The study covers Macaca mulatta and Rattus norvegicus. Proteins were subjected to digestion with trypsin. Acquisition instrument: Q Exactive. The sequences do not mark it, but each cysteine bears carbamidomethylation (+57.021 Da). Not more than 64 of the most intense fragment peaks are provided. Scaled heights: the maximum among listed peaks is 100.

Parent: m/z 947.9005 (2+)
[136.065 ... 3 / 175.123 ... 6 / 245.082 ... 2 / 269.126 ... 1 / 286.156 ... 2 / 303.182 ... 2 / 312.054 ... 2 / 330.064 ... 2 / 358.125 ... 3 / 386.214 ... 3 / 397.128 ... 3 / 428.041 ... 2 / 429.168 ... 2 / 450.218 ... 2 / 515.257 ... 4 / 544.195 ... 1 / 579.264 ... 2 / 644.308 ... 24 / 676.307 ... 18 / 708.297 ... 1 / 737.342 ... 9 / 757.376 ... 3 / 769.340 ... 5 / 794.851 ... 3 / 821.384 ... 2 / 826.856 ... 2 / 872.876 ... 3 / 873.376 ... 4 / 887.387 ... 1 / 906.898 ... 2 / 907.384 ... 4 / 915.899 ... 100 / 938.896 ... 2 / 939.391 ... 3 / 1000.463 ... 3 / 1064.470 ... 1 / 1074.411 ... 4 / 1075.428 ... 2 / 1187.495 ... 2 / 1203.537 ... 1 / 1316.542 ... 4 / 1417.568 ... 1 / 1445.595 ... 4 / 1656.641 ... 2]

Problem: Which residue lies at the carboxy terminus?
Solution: R (arginine).

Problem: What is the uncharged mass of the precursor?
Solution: By the relation M = (m/z − 1.00728) × 2, M is 1893.786 Da.

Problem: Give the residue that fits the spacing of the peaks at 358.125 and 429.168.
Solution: The interval measures 71.043 and matches alanine (A), residue mass 71.037.

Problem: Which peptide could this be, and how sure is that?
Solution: [+42.0106]-AEDADMRNELEEM[+15.9949]QR (prob. 0.99)

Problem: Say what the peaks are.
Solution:
286.156  y2-NH3
303.182  y2
358.125  b3
386.214  y3-CH4SO
429.168  b4
450.218  y3
515.257  y4-CH4SO
544.195  b5
579.264  y4
644.308  y10-CH4SO++
676.307  y10++
708.297  y5
737.342  y12-CH4SO++
769.340  y12++
794.851  y13-CH4SO++
821.384  y6
826.856  y13++
915.899  precursor-CH4SO++
938.896  precursor-H2O++
939.391  precursor-NH3++
1064.470  y8
1074.411  b9
1187.495  b10
1203.537  y9-NH3
1316.542  b11
1445.595  b12